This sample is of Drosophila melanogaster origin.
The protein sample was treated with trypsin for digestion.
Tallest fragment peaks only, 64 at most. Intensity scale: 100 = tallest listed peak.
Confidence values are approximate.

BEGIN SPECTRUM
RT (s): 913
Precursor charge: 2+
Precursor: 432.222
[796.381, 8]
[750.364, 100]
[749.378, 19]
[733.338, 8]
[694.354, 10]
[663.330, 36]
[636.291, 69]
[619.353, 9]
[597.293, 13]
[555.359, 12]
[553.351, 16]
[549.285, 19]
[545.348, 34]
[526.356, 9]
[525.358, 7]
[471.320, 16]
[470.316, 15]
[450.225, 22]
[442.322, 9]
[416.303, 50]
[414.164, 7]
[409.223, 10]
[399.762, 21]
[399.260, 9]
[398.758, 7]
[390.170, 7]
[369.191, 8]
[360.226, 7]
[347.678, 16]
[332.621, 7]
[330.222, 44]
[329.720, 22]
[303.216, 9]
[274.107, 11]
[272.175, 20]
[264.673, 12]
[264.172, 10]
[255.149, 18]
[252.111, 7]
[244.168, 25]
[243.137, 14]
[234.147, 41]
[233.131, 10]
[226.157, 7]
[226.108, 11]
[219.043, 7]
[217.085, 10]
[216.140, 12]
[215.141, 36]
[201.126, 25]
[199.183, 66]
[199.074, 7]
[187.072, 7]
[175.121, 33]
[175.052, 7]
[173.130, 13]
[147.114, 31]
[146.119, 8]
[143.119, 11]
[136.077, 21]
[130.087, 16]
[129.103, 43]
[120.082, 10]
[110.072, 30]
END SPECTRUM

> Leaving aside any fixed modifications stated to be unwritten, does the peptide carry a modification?
No, none to report.

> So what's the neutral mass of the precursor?
With 1.00728 as the proton mass, (m/z − 1.00728) × 2 = 862.429 Da.

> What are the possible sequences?
#1 ISNYNPR | strong

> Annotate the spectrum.
* 175.12 = y_1
* 272.18 = y_2
* 549.29 = y_4
* 663.33 = y_5
* 750.36 = y_6
* 201.13 = b_2
* 255.15 = y_2-NH3
* 369.19 = y_3-NH3
* 733.34 = y_6-NH3
* 173.13 = a_2
* 136.08 = imm(Y)

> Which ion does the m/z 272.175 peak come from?
At m/z 272.175: y_2, corresponding to the last 2 residues (PR), charge 1+.

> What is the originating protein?
DNA topoisomerase 2 (Top2, P15348), residues 844 to 850.